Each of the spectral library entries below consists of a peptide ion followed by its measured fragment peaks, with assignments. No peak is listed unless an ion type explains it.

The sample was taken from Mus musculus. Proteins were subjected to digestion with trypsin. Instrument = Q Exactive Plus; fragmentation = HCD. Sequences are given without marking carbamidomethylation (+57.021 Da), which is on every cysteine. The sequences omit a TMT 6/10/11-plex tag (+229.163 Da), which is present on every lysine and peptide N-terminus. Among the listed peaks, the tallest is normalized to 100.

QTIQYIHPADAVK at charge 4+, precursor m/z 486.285
<peaks>
(101.071 m/z, 11.3) (immonium Q);
(110.071 m/z, 69.5) (immonium H);
(136.075 m/z, 19.5) (immonium Y);
(223.154 m/z, 5.2) (int IH-28);
(230.169 m/z, 100.0) (intact tag);
(235.118 m/z, 4.8) (int HP);
(251.149 m/z, 6.0) (int IH);
(264.133 m/z, 4.9) (int QY-28);
(284.123 m/z, 14.2) (int PAD);
(292.128 m/z, 7.0) (int QY);
(330.232 m/z, 5.7) (a1);
(355.160 m/z, 5.0) (int PADA);
(358.227 m/z, 31.6) (b1);
(376.274 m/z, 93.8) (y1);
(414.211 m/z, 5.5) (int YIH);
(415.249 m/z, 9.5) (y6^2);
(421.180 m/z, 3.8) (int HPAD);
(431.279 m/z, 8.1) (a2);
(441.264 m/z, 14.8) (b2-18);
(459.275 m/z, 61.1) (b2);
(474.775 m/z, 12.1) (y7-18^2);
(475.342 m/z, 15.3) (y2);
(483.778 m/z, 3.6) (y7^2);
(546.380 m/z, 13.7) (y3);
(554.349 m/z, 5.4) (b3-18);
(557.313 m/z, 4.7) (b7^2);
(572.359 m/z, 11.3) (b3);
(661.404 m/z, 5.2) (y4);
(698.871 m/z, 6.4) (b10^2);
(700.415 m/z, 8.2) (b4);
(732.441 m/z, 6.3) (y5);
(734.392 m/z, 2.7) (b11^2);
(829.495 m/z, 32.2) (y6);
(863.479 m/z, 9.2) (b5);
(976.565 m/z, 8.1) (b6)
</peaks>
Chance of being right: 0.99

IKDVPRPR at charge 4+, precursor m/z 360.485
<peaks>
(112.087 m/z, 5.0) (immonium R-17);
(158.091 m/z, 1.5) (y1-17);
(175.118 m/z, 20.9) (y1);
(230.169 m/z, 39.9) (intact tag);
(254.160 m/z, 6.2) (y2-18);
(254.652 m/z, 16.1) (y4-17^2);
(255.143 m/z, 7.2) (y2-17);
(263.165 m/z, 18.2) (y4^2);
(272.170 m/z, 17.0) (y2);
(304.186 m/z, 2.0) (y5-17^2);
(312.699 m/z, 70.8) (y5^2);
(315.258 m/z, 4.7) (a1);
(343.252 m/z, 8.0) (b1);
(350.758 m/z, 11.5) (b2^2);
(366.228 m/z, 1.4) (y7^3);
(408.271 m/z, 100.0) (b3^2);
(411.245 m/z, 2.0) (y3-17);
(457.805 m/z, 6.3) (b4^2);
(473.290 m/z, 3.9) (int KD);
(508.297 m/z, 25.1) (y4-17);
(525.323 m/z, 4.8) (y4)
</peaks>
Chance of being right: 0.98

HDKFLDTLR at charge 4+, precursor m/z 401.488
<peaks>
(110.071 m/z, 6.9) (immonium H);
(112.087 m/z, 3.6) (immonium R-17);
(120.081 m/z, 70.9) (immonium F);
(158.092 m/z, 10.9) (y1-17);
(175.118 m/z, 41.2) (y1);
(184.118 m/z, 22.9) (b1^2);
(186.123 m/z, 4.7) (y3-18^2);
(187.143 m/z, 6.3) (int TL-28);
(189.086 m/z, 1.8) (int DT-28);
(215.138 m/z, 3.0) (int TL);
(217.081 m/z, 3.0) (int DT);
(229.117 m/z, 2.1) (int LD);
(230.169 m/z, 100.0) (intact tag);
(241.631 m/z, 33.3) (b2^2);
(271.176 m/z, 24.4) (y2-17);
(280.508 m/z, 20.7) (b3^3);
(288.202 m/z, 8.6) (y2);
(312.153 m/z, 2.9) (int LDT-18);
(329.531 m/z, 3.2) (b4^3);
(330.165 m/z, 1.9) (int LDT);
(339.233 m/z, 4.4) (a1);
(367.228 m/z, 24.0) (b1);
(372.225 m/z, 2.2) (y3-17);
(389.249 m/z, 30.8) (y3);
(405.568 m/z, 1.7) (b6^3);
(420.259 m/z, 72.3) (b3^2);
(473.290 m/z, 3.2) (int DK);
(482.254 m/z, 23.5) (b2);
(486.265 m/z, 4.2) (y4-18);
(487.248 m/z, 2.4) (y4-17);
(493.793 m/z, 20.4) (b4^2);
(504.276 m/z, 31.5) (y4);
(561.346 m/z, 1.7) (y7^2);
(599.346 m/z, 1.8) (y5-18);
(607.847 m/z, 3.1) (b6^2);
(617.360 m/z, 10.8) (y5);
(764.424 m/z, 2.5) (y6)
</peaks>
Chance of being right: 0.99